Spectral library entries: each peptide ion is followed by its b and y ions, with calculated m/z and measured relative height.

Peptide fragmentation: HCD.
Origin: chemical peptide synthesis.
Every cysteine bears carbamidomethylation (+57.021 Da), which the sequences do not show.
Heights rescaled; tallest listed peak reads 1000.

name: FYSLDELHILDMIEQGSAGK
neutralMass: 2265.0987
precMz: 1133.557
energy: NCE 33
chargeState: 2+
ms2:
  - [147.113, 240, "y1"]
  - [204.134, 430, "y2"]
  - [275.171, 470, "y3"]
  - [311.139, 390, "b2"]
  - [362.203, 290, "y4"]
  - [398.171, 380, "b3"]
  - [419.225, 760, "y5"]
  - [511.255, 40, "b4"]
  - [547.283, 410, "y6"]
  - [626.282, 80, "b5"]
  - [673.835, 60, "b11++"]
  - [676.326, 530, "y7"]
  - [699.856, 160, "y13++"]
  - [739.355, 150, "b12++"]
  - [755.325, 220, "b6"]
  - [789.410, 270, "y8"]
  - [820.919, 80, "y15++"]
  - [868.409, 300, "b7"]
  - [878.433, 70, "y16++"]
  - [920.451, 450, "y9"]
  - [934.975, 60, "y17++"]
  - [978.491, 410, "y18++"]
  - [1005.468, 950, "b8"]
  - [1035.478, 450, "y10"]
  - [1118.552, 840, "b9"]
  - [1148.562, 1000, "y11"]
  - [1231.636, 280, "b10"]
  - [1261.646, 630, "y12"]
  - [1346.663, 370, "b11"]
  - [1398.705, 730, "y13"]
  - [1477.703, 210, "b12"]
  - [1511.789, 220, "y14"]
  - [1590.787, 170, "b13"]

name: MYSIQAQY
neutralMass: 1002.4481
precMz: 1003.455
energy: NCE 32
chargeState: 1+
ms2:
  - [182.081, 28, "y1"]
  - [295.111, 764, "b2"]
  - [310.140, 292, "y2"]
  - [381.177, 56, "y3"]
  - [382.143, 1000, "b3"]
  - [495.227, 83, "b4"]
  - [509.235, 111, "y4"]
  - [623.286, 83, "b5"]
  - [694.323, 125, "b6"]
  - [822.381, 28, "b7"]

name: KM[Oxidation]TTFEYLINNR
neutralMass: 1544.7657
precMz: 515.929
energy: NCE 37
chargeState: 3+
ms2:
  - [175.119, 180, "y1"]
  - [258.648, 10, "y4++"]
  - [276.138, 20, "b2"]
  - [289.162, 150, "y2"]
  - [377.185, 20, "b3"]
  - [403.205, 330, "y3"]
  - [478.233, 60, "b4"]
  - [516.289, 1000, "y4"]
  - [625.301, 80, "b5"]
  - [629.373, 280, "y5"]
  - [754.344, 160, "b6"]
  - [792.436, 130, "y6"]
  - [917.407, 60, "b7"]
  - [921.479, 20, "y7"]
  - [1030.491, 10, "b8"]

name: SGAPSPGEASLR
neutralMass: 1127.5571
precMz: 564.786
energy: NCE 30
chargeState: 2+
ms2:
  - [145.061, 210, "b2"]
  - [175.119, 30, "y1"]
  - [216.098, 130, "b3"]
  - [313.151, 40, "b4"]
  - [365.198, 940, "y7++"]
  - [375.235, 20, "y3"]
  - [400.183, 50, "b5"]
  - [408.714, 150, "y8++"]
  - [446.272, 70, "y4"]
  - [457.241, 780, "y9++"]
  - [492.759, 90, "y10++"]
  - [575.315, 40, "y5"]
  - [632.336, 120, "y6"]
  - [729.389, 1000, "y7"]
  - [816.421, 270, "y8"]
  - [913.474, 480, "y9"]

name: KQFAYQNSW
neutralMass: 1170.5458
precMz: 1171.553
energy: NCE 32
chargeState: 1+
ms2:
  - [205.097, 180, "y1"]
  - [257.161, 380, "b2"]
  - [292.129, 710, "y2"]
  - [404.229, 350, "b3"]
  - [406.172, 360, "y3"]
  - [475.266, 550, "b4"]
  - [534.231, 170, "y4"]
  - [638.330, 1000, "b5"]
  - [697.294, 150, "y5"]
  - [766.388, 840, "b6"]
  - [880.431, 410, "b7"]
  - [915.400, 150, "y7"]
  - [967.463, 410, "b8"]

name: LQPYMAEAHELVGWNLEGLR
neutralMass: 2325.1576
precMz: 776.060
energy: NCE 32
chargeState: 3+
ms2:
  - [175.119, 150, "y1"]
  - [242.150, 870, "b2"]
  - [288.203, 20, "y2"]
  - [345.224, 290, "y3"]
  - [474.267, 110, "y4"]
  - [587.351, 120, "y5"]
  - [701.394, 250, "y6"]
  - [711.878, 110, "y12++"]
  - [747.397, 30, "y13++"]
  - [811.918, 40, "y14++"]
  - [847.436, 110, "y15++"]
  - [887.473, 160, "y7"]
  - [912.957, 210, "y16++"]
  - [944.495, 930, "y8"]
  - [994.488, 180, "y17++"]
  - [1043.015, 1000, "y18++"]
  - [1156.647, 390, "y10"]
  - [1285.690, 350, "y11"]
  - [1422.749, 310, "y12"]
  - [1493.786, 170, "y13"]
  - [1622.828, 80, "y14"]
  - [1693.866, 40, "y15"]
  - [1824.906, 20, "y16"]

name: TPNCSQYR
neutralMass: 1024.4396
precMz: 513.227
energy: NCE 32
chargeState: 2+
ms2:
  - [175.119, 70, "y1"]
  - [199.108, 110, "b2"]
  - [313.151, 10, "b3"]
  - [338.182, 80, "y2"]
  - [357.155, 20, "y5++"]
  - [414.177, 40, "y6++"]
  - [462.703, 1000, "y7++"]
  - [466.241, 60, "y3"]
  - [473.181, 20, "b4"]
  - [553.273, 250, "y4"]
  - [713.304, 350, "y5"]
  - [827.346, 540, "y6"]
  - [924.399, 90, "y7"]

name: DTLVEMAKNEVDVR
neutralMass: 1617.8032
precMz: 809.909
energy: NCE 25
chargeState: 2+
ms2:
  - [274.187, 1000, "y2"]
  - [330.166, 182, "b3"]
  - [429.234, 91, "b4"]
  - [558.277, 91, "b5"]
  - [595.795, 91, "y10++"]
  - [645.330, 182, "y11++"]
  - [701.872, 91, "y12++"]
  - [731.368, 182, "y6"]
  - [752.395, 182, "y13++"]
  - [859.463, 182, "y7"]
  - [930.500, 182, "y8"]
  - [1061.541, 182, "y9"]
  - [1190.583, 273, "y10"]
  - [1345.630, 545, "b12"]

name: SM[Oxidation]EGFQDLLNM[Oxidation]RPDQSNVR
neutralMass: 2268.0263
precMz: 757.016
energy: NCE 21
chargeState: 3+
ms2:
  - [235.075, 364, "b2"]
  - [364.117, 182, "b3"]
  - [568.207, 91, "b5"]
  - [616.794, 182, "y10++"]
  - [673.336, 182, "y11++"]
  - [729.878, 91, "y12++"]
  - [787.391, 273, "y13++"]
  - [851.420, 455, "y14++"]
  - [924.955, 182, "y15++"]
  - [953.465, 545, "y16++"]
  - [1017.987, 1000, "y17++"]